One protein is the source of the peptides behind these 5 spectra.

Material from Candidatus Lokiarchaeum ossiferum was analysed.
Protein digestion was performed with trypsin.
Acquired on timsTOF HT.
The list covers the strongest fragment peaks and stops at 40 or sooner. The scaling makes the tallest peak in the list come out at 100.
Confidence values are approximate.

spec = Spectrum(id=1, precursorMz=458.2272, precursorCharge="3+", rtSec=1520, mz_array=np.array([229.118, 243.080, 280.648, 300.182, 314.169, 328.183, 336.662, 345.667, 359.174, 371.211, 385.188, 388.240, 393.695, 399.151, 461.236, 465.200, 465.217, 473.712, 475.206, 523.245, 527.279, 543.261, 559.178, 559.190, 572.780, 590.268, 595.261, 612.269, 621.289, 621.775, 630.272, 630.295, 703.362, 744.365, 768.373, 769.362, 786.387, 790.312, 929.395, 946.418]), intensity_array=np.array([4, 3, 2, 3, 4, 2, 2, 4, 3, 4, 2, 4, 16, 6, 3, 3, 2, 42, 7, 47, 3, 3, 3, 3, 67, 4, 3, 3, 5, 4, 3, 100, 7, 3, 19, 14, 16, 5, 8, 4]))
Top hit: IDVVC[+57.0215]PEGDGRR
Estimated probability: 99%
Interpreted peaks:
| m/z | ion |
|---|---|
| 388.240 | y(3) |
| 280.648 | y(5) 2+ |
| 786.387 | y(7) |
| 393.695 | y(7) 2+ |
| 946.418 | y(8) |
| 473.712 | y(8) 2+ |
| 523.245 | y(9) 2+ |
| 572.780 | y(10) 2+ |
| 630.295 | y(11) 2+ |
| 229.118 | b(2) |
| 328.183 | b(3) |
| 371.211 | y(3)-NH3 |
| 543.261 | y(5)-NH3 |
| 336.662 | y(6)-NH3 2+ |
| 768.373 | y(7)-H2O |
| 769.362 | y(7)-NH3 |
| 385.188 | y(7)-NH3 2+ |
| 929.395 | y(8)-NH3 |
| 465.200 | y(8)-NH3 2+ |
| 621.289 | y(11)-H2O 2+ |
| 621.775 | y(11)-NH3 2+ |
| 314.169 | internal DVV |
| 359.174 | internal VVC[+57.0215] |
| 399.151 | internal PEGD |
| 612.269 | internal PEGDGR |

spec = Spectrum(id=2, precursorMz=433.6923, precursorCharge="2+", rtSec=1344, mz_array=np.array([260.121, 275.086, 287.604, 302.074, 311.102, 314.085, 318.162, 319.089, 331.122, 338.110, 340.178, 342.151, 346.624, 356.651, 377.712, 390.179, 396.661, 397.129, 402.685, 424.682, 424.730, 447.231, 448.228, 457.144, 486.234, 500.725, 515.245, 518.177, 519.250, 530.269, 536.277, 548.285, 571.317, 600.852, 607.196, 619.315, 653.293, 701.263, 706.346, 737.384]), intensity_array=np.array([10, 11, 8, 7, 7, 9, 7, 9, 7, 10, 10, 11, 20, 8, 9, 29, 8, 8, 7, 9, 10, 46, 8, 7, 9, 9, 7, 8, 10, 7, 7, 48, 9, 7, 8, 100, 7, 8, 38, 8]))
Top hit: C[+57.0215]SATGTNR
Estimated probability: 99%
Interpreted peaks:
| m/z | ion |
|---|---|
| 447.231 | y(4) |
| 548.285 | y(5) |
| 619.315 | y(6) |
| 706.346 | y(7) |
| 530.269 | y(5)-H2O |
| 424.682 | parent-H2O 2+ |

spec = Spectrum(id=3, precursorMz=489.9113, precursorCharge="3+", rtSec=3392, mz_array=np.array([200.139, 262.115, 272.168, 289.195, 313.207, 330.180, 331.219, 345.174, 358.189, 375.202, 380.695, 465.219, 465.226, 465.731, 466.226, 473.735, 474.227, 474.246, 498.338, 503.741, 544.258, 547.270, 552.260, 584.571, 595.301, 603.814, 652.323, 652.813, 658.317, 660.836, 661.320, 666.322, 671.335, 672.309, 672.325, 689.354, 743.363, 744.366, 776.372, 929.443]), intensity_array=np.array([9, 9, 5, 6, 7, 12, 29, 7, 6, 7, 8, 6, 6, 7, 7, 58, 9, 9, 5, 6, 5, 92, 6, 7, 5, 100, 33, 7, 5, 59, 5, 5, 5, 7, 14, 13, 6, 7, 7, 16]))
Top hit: FNLFWAGWDRR
Estimated probability: 99%
Interpreted peaks:
| m/z | ion |
|---|---|
| 331.219 | y(2) |
| 689.354 | y(5) |
| 345.174 | y(5) 2+ |
| 380.695 | y(6) 2+ |
| 473.735 | y(7) 2+ |
| 547.270 | y(8) 2+ |
| 603.814 | y(9) 2+ |
| 660.836 | y(10) 2+ |
| 262.115 | b(2) |
| 375.202 | b(3) |
| 313.207 | y(2)-H2O |
| 671.335 | y(5)-H2O |
| 672.325 | y(5)-NH3 |
| 743.363 | y(6)-NH3 |
| 929.443 | y(7)-NH3 |
| 465.226 | y(7)-NH3 2+ |
| 595.301 | y(9)-NH3 2+ |
| 652.323 | y(10)-NH3 2+ |
| 465.731 | y(7)-NH3 2+ isotope |

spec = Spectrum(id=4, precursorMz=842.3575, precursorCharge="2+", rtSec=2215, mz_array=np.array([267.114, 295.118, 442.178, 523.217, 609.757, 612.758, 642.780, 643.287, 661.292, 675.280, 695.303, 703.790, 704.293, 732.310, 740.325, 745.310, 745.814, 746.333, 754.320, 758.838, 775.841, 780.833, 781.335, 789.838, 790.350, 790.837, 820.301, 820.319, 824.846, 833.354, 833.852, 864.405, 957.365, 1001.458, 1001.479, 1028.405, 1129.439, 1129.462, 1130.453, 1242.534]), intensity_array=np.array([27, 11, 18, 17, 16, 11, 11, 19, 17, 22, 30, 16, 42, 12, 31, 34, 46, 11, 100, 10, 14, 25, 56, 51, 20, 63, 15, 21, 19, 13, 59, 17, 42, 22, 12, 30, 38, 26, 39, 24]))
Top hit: MYFLTAHHC[+57.0215]GMGTAS
Estimated probability: 99%
Interpreted peaks:
| m/z | ion |
|---|---|
| 523.217 | y(6) |
| 820.301 | y(8) |
| 957.365 | y(9) |
| 1028.405 | y(10) |
| 1129.462 | y(11) |
| 1242.534 | y(12) |
| 695.303 | y(13) 2+ |
| 442.178 | b(3) |
| 864.405 | b(7) |
| 1001.458 | b(8) |
| 609.757 | b(10) 2+ |
| 675.280 | b(11) 2+ |
| 703.790 | b(12) 2+ |
| 754.320 | b(13) 2+ |
| 789.838 | b(14) 2+ |
| 612.758 | y(12)-H2O 2+ |
| 745.310 | b(13)-H2O 2+ |
| 780.833 | b(14)-H2O 2+ |
| 267.114 | a(2) |
| 833.354 | parent-H2O 2+ |
| 833.852 | parent-NH3 2+ |
| 745.814 | b(13)-H2O 2+ isotope |

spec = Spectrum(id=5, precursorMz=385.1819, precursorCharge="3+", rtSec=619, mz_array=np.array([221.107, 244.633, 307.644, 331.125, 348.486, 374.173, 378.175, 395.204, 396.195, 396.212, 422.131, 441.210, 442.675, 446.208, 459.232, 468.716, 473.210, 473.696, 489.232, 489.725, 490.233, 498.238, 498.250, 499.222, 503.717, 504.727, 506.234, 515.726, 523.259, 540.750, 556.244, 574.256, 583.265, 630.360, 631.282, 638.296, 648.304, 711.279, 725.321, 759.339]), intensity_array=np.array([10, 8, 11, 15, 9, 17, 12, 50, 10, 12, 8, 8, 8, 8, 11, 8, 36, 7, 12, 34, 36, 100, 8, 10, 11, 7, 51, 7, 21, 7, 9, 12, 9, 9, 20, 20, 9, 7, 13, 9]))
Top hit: GTNRSDQYGR
Estimated probability: 99%
Interpreted peaks:
| m/z | ion |
|---|---|
| 395.204 | y(3) |
| 523.259 | y(4) |
| 638.296 | y(5) |
| 725.321 | y(6) |
| 441.210 | y(7) 2+ |
| 498.238 | y(8) 2+ |
| 631.282 | b(6) |
| 759.339 | b(7) |
| 378.175 | y(3)-NH3 |
| 506.234 | y(4)-NH3 |
| 489.232 | y(8)-H2O 2+ |
| 489.725 | y(8)-NH3 2+ |
| 499.222 | b(5)-NH3 |
| 331.125 | internal SDQ |
| 459.232 | internal TNRS |
| 473.210 | internal NRSD |

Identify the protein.
Protease 1 (P15636, Achromobacter lyticus).

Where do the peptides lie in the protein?
IDVVCPEGDGRR (213-224), MYFLTAHHCGMGTAS (255-269), FNLFWAGWDRR (332-342), CSATGTNR (421-428), GTNRSDQYGR (425-434).

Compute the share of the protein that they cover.
Covered: 52 of 653 residues = 8%.